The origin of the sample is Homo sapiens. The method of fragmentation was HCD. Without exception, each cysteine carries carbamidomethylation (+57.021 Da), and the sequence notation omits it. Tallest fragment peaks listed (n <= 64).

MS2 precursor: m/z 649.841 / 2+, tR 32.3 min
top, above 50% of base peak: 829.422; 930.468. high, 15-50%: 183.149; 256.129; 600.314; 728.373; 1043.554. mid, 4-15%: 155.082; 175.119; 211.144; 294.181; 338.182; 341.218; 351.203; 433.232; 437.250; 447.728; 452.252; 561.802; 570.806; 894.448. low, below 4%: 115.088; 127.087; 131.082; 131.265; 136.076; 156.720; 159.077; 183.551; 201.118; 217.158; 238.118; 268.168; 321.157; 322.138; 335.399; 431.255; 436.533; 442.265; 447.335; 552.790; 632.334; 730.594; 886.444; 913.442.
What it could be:
1. TGPLTTQYVYR, 0.99
Modifications: none; Theoretical neutral mass: 1297.6667 Da; Share of listed intensity explained: 83%; Bond coverage: 9 of 10; From protein: Lysosomal proton-coupled steroid conjugate and bile acid symporter SLC46A3 (SLC46A3, Q7Z3Q1); Position in protein: 20-30
Fragment assignments: {"int. GP-CO": 127.087, "a2": 131.082, "imm(Y)": 136.076, "int. GP": 155.082, "b2": 159.077, "y1": 175.119, "int. PL-CO": 183.149, "int. PL": 211.144, "b3-H2O": 238.118, "b3": 256.129, "int. GPL": 268.168, "y2-NH3": 321.157, "y2": 338.182, "b4-H2O": 351.203, "y3": 437.250, "b5-H2O": 452.252, "y9-H2O++": 561.802, "y9++": 570.806, "y4": 600.314, "y5": 728.373, "y6": 829.422, "y7-NH3": 913.442, "y7": 930.468, "y8": 1043.554}